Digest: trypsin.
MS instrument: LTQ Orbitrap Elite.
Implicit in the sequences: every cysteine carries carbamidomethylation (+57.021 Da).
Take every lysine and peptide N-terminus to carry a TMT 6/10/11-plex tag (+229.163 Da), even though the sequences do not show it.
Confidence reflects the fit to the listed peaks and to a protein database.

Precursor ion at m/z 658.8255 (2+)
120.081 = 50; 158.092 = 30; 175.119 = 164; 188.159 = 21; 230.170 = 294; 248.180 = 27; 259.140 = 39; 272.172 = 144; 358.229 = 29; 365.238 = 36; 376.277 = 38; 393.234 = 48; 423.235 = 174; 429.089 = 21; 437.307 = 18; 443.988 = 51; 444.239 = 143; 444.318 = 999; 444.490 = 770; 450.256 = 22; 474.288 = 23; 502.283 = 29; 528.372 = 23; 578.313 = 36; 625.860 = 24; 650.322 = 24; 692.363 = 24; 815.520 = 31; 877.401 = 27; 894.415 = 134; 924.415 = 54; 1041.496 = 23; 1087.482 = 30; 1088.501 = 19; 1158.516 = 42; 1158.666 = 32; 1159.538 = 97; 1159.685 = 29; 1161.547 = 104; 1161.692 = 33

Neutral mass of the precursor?
Neutral mass: 1315.636 Da; formula: (m/z − 1.00728) × 2.

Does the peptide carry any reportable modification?
No modifications to list.

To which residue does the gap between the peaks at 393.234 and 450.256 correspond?
The two peaks differ by 57.022; this matches glycine (G), residue mass 57.021.

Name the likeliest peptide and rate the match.
YGQNSDFTR
Confidence: high, 99%

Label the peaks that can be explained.
120.081 imm(F)
158.092 y1-NH3
175.119 y1
230.170 whole tag
259.140 y2-NH3
365.238 a1
393.234 b1
423.235 y3
450.256 b2
578.313 b3
692.363 b4
894.415 b6
924.415 y8

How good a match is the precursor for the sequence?
+0.4 ppm, based on a calculated m/z of 658.8253.